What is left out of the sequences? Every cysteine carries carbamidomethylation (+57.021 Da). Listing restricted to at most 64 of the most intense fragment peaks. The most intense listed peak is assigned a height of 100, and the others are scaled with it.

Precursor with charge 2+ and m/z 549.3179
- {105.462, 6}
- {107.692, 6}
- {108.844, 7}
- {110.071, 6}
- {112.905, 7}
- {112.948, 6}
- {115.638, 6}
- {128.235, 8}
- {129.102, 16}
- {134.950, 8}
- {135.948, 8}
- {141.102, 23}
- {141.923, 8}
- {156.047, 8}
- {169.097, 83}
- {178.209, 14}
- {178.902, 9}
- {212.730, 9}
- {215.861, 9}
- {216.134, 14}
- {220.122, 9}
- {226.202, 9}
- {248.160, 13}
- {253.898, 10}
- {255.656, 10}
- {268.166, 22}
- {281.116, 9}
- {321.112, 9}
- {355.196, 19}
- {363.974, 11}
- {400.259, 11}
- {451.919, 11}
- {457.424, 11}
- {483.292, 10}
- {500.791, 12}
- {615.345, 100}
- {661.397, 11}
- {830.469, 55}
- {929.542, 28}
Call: PAVSKPAAQTK
Reliability: confident
Chemical formula: C48H84N14O15
Precursor error: -2.6 ppm
Intensity explained: 63%
Backbone bonds with an ion: 6 of 10
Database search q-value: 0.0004
Organism: Flavobacterium johnsoniae
Residues the ladder does not order: P6-Q9, T10-K11
Ion assignments: 615.345 y6, 169.097 b2, 830.469 y8, 929.542 y9, 141.102 a2, 268.166 b3, 355.196 b4, 129.102 y1-H2O, 216.134 int SK, 248.160 y2, 500.791 y10²⁺, 483.292 b5

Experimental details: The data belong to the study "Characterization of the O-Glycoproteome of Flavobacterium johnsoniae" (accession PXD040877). The origin of the sample is Flavobacterium johnsoniae UW101. Conditions of this sample: strain: UW101; extract: SDS-PAGE gel bands, trypsin digest. Digest: trypsin. The spectra were recorded on Orbitrap Fusion Lumos.